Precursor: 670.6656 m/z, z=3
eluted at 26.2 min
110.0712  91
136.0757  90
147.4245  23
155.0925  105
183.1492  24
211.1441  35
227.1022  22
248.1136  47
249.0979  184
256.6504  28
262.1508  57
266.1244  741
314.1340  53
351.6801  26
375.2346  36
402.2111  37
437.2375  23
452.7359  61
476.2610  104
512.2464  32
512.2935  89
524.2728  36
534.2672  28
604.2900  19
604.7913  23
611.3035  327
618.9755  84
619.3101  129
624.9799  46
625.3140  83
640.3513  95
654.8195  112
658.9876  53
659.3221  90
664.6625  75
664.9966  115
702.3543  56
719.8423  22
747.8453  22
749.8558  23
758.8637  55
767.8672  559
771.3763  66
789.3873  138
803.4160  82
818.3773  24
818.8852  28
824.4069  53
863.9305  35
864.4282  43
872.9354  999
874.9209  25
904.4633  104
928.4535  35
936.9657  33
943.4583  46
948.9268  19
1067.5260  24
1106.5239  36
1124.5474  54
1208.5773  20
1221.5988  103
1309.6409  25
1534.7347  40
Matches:
#1 HQPLPESPGYTYQHISR: 0.99
Theoretical neutral mass: 2008.9755 Da
Matched intensity: 90%
Backbone bonds with an ion: 14 of 16
Order not fixed by the main ion series: P5-E6, S16-R17
Labelled peaks: 110.07 = imm H, 136.08 = imm Y, 183.15 = PL-CO internal, 211.14 = PL internal, 227.10 = PE internal, 248.11 = b2-H2O, 249.10 = b2-NH3, 256.65 = y4^2+, 262.15 = y2, 266.12 = b2, 314.13 = PES internal, 351.68 = b6^2+, 375.23 = y3, 402.21 = y6^2+, 437.24 = PLPE internal, 452.74 = y7^2+, 476.26 = b4, 512.29 = y4, 524.27 = PLPES internal, 534.27 = y8^2+, 604.29 = b11^2+, 604.79 = b11^2+ 13C, 611.30 = y10^2+, 624.98 = y16^3+, 625.31 = y16^3+ 13C, 640.35 = y5, 654.82 = y11^2+, 664.66 = parent-H2O^3+, 665.00 = parent-H2O^3+ 13C, 702.35 = b6, 749.86 = b13^2+, 758.86 = y13-H2O^2+, 767.87 = y13^2+, 771.38 = b7-H2O, 789.39 = b7, 803.42 = y6, 818.38 = b14^2+, 818.89 = b14^2+ 13C, 824.41 = y14^2+, 863.93 = y15-H2O^2+, 864.43 = y15-NH3^2+, 872.94 = y15^2+, 874.92 = b15^2+, 904.46 = y7, 928.45 = y16-NH3^2+, 936.97 = y16^2+, 943.46 = b9, 1067.53 = y8, 1106.52 = b10, 1124.55 = y9, 1221.60 = y10, 1534.73 = y13

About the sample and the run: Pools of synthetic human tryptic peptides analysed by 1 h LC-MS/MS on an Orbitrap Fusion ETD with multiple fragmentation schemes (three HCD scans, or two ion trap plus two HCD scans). Recorded for this sample: run type: standard. Fragmentation method: HCD. Material: synthetic peptides.